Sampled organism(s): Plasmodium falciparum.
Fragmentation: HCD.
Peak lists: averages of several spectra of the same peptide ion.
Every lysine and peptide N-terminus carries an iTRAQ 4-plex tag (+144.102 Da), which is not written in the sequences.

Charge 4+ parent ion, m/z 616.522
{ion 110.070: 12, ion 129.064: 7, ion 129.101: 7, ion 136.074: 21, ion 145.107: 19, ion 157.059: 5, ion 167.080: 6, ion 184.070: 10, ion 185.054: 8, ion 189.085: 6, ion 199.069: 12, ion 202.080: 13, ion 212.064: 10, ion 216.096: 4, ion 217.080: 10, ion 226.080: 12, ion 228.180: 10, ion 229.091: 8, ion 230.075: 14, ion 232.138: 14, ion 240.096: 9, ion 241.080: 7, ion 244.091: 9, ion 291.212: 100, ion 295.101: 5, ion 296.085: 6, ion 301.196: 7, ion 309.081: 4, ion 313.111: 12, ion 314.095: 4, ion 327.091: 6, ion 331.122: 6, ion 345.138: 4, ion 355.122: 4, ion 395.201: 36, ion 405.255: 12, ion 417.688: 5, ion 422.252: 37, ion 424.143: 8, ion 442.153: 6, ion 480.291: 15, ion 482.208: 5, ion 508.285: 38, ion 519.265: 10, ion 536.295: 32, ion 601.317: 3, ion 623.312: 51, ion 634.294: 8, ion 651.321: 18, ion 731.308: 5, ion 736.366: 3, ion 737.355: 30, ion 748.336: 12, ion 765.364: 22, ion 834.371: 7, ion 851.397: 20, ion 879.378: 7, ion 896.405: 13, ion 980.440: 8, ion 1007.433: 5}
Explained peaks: 136.074 (imm. Y), 145.107 (tag ion), 184.070 (int NS-H2O), 189.085 (int SE-CO), 199.069 (int SE-H2O), 202.080 (int NS), 216.096 (int NE-CO), 217.080 (int SE), 226.080 (int NE-H2O), 229.091 (int NN), 230.075 (int DN), 232.138 (b1), 244.091 (int NE), 291.212 (y1), 313.111 (int ENS-H2O), 331.122 (int ENS), 345.138 (int SEQ), 395.201 (b2), 422.252 (y2), 480.291 (a3), 508.285 (b3), 519.265 (y3-NH3), 536.295 (y3), 623.312 (b4), 634.294 (y4-NH3), 651.321 (y4), 737.355 (b5), 748.336 (y5-NH3), 765.364 (y5), 834.371 (b6-NH3), 851.397 (b6), 879.378 (y6-NH3), 896.405 (y6), 980.440 (b7), 1007.433 (y7-NH3)
Proposed peptides:
1. SYLDNNEENSEQMNDNMK, 0.99
Modified residues: only the fixed ones | Formula: C93[13C]6H155N27[15N]2O40S2 | Calculated monoisotopic mass: 2462.0570 Da | Explained intensity: 80% | Bond coverage: 13 of 17 | Order not shown by the fragments: E8-Q12